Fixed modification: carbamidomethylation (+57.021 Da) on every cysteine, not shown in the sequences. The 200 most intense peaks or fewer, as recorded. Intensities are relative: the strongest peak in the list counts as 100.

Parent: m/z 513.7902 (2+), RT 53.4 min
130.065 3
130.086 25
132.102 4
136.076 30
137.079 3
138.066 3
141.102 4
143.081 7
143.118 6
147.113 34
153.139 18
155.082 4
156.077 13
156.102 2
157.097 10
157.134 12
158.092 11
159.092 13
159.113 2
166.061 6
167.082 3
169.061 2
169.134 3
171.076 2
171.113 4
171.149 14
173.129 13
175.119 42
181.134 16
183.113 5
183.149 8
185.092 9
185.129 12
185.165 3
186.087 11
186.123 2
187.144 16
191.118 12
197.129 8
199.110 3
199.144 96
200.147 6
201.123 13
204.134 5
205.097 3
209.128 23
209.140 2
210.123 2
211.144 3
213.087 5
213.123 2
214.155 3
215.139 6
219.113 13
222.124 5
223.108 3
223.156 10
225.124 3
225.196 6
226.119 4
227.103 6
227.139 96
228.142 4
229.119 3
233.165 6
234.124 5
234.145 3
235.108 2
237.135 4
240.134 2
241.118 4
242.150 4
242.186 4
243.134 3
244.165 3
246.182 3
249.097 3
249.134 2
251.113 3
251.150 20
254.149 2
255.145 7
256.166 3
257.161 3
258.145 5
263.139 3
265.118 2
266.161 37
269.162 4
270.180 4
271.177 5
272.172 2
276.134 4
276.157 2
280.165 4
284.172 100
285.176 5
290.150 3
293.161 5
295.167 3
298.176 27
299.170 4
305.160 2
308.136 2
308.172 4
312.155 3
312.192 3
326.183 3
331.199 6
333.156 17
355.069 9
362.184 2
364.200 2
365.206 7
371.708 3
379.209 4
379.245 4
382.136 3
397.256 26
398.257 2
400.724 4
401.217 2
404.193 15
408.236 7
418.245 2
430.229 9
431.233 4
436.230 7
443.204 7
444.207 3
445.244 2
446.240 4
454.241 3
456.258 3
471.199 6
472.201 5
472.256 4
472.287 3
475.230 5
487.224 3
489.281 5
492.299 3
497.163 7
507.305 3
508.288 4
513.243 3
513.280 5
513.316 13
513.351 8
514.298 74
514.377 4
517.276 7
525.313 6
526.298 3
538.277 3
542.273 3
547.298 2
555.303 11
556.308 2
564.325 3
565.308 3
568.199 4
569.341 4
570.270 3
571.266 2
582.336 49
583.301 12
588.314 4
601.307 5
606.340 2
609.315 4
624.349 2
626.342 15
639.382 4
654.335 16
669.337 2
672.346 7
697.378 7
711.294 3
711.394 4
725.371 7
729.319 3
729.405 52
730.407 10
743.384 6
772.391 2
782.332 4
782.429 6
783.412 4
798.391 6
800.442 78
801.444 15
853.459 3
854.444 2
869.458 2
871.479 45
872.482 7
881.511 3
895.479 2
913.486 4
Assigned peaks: 147.113 -> y(1) +K; 284.172 -> y(2) +H; 397.256 -> y(3) +L; 525.313 -> y(4) +Q; 582.336 -> y(5) +G; 729.405 -> y(6) +F; 365.206 -> y(6)++; 800.442 -> y(7) +A; 400.724 -> y(7)++; 871.479 -> y(8) +A; 156.102 -> b(1) +[Acetyl]-L; 227.139 -> b(2) +A; 298.176 -> b(3) +A; 445.244 -> b(4) +F; 130.086 -> y(1)-NH3; 266.161 -> y(2)-H2O; 379.245 -> y(3)-H2O; 507.305 -> y(4)-H2O; 508.288 -> y(4)-NH3; 565.308 -> y(5)-NH3; 783.412 -> y(7)-NH3; 854.444 -> y(8)-NH3; 209.128 -> b(2)-H2O; 280.165 -> b(3)-H2O; 199.144 -> a(2); 270.180 -> a(3); 143.081 -> int(AA); 158.092 -> int(GQ-CO); 186.087 -> int(GQ); 191.118 -> int(AF-CO); 205.097 -> int(FG); 214.155 -> int(QL-CO); 219.113 -> int(AF); 223.156 -> int(LH-CO); 242.150 -> int(QL); 251.150 -> int(LH); 276.134 -> int(AFG); 290.150 -> int(AAF); 299.170 -> int(GQL); 333.156 -> int(FGQ); 379.209 -> int(QLH); 404.193 -> int(AFGQ); 436.230 -> int(GQLH); 446.240 -> int(FGQL); 200.147 -> a(2) 13C; 228.142 -> b(2) 13C; 285.176 -> y(2) 13C; 398.257 -> y(3) 13C; 730.407 -> y(6) 13C; 801.444 -> y(7) 13C; 872.482 -> y(8) 13C
Possible sequences:
#1 [Acetyl]-LAAFGQLHK: 99%
PTMs: acetylation on the N-terminus
Calculated monoisotopic mass: 1025.5658 Da
Organism: Homo sapiens
Neutral mass: 1025.566 Da
Order taken from the database: none

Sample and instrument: The biological material was derived from Homo sapiens. Sample conditions: clinical group: histologically normal; time: fetal; material: ovary; extract: SDS-PAGE gel protein fractionation; method: gel fractionation, LTQ Orbitrap Velos; fraction: 09. Cleaved with trypsin. The method of fragmentation was HCD.